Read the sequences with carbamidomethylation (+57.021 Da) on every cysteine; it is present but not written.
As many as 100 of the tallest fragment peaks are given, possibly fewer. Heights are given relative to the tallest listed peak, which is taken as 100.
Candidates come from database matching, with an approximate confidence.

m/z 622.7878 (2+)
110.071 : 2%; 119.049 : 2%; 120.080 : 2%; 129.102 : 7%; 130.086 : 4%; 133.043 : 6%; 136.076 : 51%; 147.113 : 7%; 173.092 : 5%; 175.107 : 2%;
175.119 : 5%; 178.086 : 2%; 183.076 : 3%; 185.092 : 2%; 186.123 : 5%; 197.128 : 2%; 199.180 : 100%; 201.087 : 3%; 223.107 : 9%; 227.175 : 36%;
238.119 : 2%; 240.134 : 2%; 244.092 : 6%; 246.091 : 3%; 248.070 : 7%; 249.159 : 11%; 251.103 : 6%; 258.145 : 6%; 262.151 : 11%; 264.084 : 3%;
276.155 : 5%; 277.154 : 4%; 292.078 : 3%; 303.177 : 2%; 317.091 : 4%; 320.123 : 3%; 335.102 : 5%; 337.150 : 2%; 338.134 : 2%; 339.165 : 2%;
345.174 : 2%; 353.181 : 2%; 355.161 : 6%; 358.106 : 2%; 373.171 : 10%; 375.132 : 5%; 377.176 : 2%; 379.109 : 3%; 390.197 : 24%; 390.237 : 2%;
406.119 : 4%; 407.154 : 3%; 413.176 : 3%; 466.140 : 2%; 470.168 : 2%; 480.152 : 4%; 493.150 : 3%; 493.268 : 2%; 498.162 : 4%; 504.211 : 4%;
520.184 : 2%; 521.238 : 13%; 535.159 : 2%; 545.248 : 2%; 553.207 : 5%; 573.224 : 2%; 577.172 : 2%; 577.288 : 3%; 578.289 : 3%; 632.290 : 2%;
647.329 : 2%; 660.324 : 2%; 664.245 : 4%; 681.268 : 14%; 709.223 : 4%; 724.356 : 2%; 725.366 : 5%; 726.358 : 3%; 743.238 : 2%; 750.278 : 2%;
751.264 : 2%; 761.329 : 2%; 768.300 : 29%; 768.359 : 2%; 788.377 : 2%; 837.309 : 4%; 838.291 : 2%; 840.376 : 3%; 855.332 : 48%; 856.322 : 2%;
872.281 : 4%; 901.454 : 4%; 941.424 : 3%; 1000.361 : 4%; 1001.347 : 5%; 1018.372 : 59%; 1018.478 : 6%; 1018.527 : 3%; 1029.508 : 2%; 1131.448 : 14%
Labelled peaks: 129.102 is y1-H2O; 130.086 is y1-NH3; 133.043 is imm. C(cam); 136.076 is imm. Y; 147.113 is y1; 199.180 is a2; 223.107 is int YS-CO; 227.175 is b2; 244.092 is int NE; 246.091 is int MN; 248.070 is int SC; 249.159 is int LY-CO; 251.103 is int YS; 258.145 is y2-H2O; 264.084 is int CM-CO; 276.155 is y2; 277.154 is int LY; 292.078 is int CM; 317.091 is int SSC-H2O; 320.123 is int YSS-H2O; 335.102 is int SSC; 338.134 is int YSS; 373.171 is y3-NH3; 375.132 is int MNE; 379.109 is int SCM; 390.197 is y3; 390.237 is b3; 406.119 is int CMN; 466.140 is int SSCM; 493.150 is int SCMN; 498.162 is int YSSC; 504.211 is y4-NH3; 521.238 is y4; 535.159 is int CMNE; 664.245 is y5-NH3; 681.268 is y5; 768.300 is y6; 855.332 is y7
Sequences that fit: {"ILYSSCMNEK": "99%"}
Mods: only the fixed ones
Chemical formula: C52H85N13O18S2
Theoretical neutral mass: 1243.5577 Da
Mass error: +2.7 ppm
Intensity explained: 65%
Protein's organism: Homo sapiens
Order not fixed by the main ion series: none

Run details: Sample from Homo sapiens. Cleavage enzyme: trypsin. Frag. method: HCD.